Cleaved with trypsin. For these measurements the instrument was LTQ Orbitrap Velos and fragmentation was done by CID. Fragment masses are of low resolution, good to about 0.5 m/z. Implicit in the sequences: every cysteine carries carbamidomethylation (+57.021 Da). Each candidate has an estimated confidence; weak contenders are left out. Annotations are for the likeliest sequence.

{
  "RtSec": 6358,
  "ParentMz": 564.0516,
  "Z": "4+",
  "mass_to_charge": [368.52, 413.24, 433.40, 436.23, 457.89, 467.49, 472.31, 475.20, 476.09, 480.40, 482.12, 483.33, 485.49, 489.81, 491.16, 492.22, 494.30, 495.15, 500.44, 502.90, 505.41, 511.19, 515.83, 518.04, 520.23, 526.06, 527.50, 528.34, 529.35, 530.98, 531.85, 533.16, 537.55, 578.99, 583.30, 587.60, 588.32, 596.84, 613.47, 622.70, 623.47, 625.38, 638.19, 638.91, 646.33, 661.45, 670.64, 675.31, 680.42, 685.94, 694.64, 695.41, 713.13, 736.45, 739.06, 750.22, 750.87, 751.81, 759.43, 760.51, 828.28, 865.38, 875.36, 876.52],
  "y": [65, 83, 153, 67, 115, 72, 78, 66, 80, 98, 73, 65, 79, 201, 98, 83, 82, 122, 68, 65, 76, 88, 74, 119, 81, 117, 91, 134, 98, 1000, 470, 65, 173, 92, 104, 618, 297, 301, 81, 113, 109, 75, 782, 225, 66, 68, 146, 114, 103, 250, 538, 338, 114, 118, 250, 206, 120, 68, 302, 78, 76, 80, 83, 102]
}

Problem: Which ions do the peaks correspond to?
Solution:
* 638.19 = y10^2
* 694.64 = y11^2
* 759.43 = y12^2
* 596.84 = b10^2
* 739.06 = y5
* 489.81 = b8^2
* 433.40 = b7^2
* 495.15 = y3 or b4
* 736.45 = b6
* 865.38 = b7
* 625.38 = b11^2

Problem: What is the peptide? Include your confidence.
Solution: AR[Label:13C(6)15N(4)]QEQLELTLGR[Label:13C(6)15N(4)]VEDFYR[Label:13C(6)15N(4)]
How sure: firm, 99%
Alternative assignments: n/a

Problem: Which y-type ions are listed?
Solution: y5, y10, y11 and y12.

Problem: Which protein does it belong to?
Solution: Microtubule-actin cross-linking factor 1, isoforms 1/2/3/4/5 (MACF1, Q9UPN3), residues 5223 to 5240.

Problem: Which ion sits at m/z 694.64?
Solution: At m/z 694.64 the ion is y11^2, which denotes the last 11 residues (LTLGRVEDFYR), charge 2+.